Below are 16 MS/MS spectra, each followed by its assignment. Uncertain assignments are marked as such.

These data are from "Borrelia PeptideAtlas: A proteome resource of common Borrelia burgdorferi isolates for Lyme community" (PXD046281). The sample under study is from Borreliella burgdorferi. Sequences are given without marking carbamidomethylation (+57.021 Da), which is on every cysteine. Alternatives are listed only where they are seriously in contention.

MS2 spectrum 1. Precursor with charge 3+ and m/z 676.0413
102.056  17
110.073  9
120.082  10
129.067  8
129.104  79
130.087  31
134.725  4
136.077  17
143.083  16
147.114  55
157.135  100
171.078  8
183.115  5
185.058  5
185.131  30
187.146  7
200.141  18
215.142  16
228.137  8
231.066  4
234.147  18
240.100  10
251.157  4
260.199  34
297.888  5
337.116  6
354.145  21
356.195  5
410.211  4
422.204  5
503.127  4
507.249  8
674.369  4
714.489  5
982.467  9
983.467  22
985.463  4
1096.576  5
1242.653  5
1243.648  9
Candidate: no reliable match

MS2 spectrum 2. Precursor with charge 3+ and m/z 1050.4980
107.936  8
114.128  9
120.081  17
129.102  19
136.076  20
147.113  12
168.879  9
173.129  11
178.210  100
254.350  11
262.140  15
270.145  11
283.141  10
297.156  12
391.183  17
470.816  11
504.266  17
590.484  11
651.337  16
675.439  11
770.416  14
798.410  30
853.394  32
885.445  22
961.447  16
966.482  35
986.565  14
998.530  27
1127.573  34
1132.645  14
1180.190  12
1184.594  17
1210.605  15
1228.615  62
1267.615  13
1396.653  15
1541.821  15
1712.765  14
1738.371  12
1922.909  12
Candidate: unknown

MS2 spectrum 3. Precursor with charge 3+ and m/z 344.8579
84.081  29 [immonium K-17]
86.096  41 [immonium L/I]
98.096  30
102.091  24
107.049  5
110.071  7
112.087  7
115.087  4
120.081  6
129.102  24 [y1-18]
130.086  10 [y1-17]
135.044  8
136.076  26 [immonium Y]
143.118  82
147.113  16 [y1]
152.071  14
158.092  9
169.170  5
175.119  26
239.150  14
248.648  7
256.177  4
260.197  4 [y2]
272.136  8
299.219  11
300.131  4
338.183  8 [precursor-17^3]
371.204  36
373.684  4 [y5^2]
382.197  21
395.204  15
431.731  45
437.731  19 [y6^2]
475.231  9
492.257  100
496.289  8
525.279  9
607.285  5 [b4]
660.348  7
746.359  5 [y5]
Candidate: (ac)-IKCYYLK via the M+3 peak, 0.99
PTMs: acetylation on the N-terminus

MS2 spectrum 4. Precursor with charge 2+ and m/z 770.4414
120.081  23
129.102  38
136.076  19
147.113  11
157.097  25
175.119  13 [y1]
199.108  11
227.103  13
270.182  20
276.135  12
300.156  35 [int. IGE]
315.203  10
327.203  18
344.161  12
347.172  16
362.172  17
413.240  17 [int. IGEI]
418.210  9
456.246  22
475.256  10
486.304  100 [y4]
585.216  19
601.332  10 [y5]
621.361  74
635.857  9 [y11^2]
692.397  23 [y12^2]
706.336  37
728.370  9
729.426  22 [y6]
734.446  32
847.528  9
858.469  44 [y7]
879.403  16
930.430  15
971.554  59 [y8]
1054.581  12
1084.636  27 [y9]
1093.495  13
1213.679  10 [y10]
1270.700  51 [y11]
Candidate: (ac)-IIGEIIEKDPTIR via the M+1 peak, 0.99
PTMs: acetylation on the N-terminus

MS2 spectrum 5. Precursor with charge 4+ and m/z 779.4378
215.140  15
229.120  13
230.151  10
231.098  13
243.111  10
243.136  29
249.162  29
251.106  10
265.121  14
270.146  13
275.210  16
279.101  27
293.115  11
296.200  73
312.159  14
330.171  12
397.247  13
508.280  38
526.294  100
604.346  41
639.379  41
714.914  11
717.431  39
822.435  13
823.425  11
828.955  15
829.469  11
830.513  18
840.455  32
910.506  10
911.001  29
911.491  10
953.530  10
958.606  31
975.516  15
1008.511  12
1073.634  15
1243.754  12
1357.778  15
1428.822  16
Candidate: none found

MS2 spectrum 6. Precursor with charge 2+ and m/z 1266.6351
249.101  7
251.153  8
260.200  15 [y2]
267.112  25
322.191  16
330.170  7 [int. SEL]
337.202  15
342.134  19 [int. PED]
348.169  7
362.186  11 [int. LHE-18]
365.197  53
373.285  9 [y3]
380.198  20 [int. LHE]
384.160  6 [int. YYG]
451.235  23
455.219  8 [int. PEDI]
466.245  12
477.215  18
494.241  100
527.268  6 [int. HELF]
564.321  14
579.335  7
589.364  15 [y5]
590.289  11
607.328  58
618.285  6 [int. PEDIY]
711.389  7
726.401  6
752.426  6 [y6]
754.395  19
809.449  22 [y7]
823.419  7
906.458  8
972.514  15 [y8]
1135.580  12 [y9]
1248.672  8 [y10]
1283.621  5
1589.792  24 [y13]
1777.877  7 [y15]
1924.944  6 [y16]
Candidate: (ac)-ALHELFSTPEDIYYGYSELLK via the M+2 peak, 0.99
PTMs: acetylation on the N-terminus

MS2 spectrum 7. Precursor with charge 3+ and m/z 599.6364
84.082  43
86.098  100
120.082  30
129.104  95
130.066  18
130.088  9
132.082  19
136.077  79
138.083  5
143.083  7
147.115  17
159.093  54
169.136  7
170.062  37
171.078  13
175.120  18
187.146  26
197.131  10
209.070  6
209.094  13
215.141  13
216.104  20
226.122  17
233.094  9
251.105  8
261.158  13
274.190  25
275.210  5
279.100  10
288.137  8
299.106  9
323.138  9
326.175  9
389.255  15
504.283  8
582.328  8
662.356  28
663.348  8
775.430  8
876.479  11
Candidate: no reliable match

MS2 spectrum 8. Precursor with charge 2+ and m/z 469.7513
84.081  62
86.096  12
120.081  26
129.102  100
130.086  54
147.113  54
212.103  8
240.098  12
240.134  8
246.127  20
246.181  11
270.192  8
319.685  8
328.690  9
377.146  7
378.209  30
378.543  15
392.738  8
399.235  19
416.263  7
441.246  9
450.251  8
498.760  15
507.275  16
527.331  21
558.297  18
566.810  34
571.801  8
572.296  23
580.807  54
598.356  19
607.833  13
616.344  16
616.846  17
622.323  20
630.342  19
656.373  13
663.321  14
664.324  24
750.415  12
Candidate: unassigned

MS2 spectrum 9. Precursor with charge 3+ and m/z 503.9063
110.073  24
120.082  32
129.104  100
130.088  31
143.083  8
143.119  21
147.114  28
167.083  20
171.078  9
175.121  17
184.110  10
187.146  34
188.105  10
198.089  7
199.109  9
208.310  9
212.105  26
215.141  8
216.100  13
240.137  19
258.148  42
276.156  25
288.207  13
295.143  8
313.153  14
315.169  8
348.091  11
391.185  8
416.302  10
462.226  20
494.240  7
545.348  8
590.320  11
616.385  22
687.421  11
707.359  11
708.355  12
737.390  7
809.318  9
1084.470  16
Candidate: no confident match

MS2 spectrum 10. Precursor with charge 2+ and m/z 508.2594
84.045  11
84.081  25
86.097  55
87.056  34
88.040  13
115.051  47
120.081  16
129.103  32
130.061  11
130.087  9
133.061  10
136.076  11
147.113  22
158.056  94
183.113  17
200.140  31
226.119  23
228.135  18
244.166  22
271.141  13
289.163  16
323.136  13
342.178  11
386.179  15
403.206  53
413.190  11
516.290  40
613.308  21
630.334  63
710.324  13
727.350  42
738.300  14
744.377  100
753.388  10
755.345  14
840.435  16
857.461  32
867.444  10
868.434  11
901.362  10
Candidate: no peptide assigned

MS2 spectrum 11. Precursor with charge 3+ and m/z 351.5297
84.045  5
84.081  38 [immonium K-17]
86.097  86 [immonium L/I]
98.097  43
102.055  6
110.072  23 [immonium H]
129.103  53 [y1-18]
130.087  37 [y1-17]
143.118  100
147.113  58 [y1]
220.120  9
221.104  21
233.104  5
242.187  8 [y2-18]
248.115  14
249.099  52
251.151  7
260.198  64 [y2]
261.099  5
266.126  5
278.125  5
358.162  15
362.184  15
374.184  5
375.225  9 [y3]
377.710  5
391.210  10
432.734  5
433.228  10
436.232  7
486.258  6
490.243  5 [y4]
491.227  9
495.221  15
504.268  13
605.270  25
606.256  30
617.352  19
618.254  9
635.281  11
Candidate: (ac)-VVGHKN(deam)N(deam)IK, 0.98
PTMs: acetylation on the N-terminus, deamidation on N6 and deamidation on N7

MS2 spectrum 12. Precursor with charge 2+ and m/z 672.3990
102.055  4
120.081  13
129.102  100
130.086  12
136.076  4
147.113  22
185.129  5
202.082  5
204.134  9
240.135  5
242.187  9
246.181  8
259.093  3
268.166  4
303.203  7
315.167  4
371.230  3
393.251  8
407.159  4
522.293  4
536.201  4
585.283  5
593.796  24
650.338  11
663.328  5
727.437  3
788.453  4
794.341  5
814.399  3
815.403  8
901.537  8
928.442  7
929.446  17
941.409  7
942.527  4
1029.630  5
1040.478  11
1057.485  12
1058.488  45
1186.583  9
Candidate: no peptide assigned

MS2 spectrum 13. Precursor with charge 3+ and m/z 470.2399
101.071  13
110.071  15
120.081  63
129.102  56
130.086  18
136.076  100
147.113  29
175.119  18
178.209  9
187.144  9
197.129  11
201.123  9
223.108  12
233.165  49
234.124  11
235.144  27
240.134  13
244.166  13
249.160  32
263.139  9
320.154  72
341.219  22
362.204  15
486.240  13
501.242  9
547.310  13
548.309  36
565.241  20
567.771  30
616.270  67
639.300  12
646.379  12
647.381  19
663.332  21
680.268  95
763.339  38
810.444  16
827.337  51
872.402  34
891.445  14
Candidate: unknown

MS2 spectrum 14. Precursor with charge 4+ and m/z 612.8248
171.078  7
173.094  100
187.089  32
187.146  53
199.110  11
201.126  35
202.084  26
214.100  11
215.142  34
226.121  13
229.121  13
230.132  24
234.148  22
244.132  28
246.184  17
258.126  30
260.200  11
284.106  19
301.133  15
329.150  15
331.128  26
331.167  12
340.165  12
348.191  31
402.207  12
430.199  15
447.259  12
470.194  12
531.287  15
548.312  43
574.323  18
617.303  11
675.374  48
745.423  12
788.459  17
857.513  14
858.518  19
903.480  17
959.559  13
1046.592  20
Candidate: not identified

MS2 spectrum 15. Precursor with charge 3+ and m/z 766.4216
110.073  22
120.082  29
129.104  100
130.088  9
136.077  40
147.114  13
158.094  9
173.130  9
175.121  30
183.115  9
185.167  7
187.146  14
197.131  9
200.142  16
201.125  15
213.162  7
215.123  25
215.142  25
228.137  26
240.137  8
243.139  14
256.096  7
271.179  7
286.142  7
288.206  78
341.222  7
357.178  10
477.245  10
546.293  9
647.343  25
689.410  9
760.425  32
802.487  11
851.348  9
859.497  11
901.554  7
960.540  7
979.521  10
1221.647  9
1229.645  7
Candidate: unknown

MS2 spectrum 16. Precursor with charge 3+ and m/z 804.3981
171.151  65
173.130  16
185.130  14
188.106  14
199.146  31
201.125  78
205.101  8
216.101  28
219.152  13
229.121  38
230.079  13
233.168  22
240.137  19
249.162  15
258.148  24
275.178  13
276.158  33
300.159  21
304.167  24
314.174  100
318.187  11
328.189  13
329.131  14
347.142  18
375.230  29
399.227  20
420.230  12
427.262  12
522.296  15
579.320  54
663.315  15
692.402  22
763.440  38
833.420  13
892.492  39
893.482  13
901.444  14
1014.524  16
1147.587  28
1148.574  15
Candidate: unidentified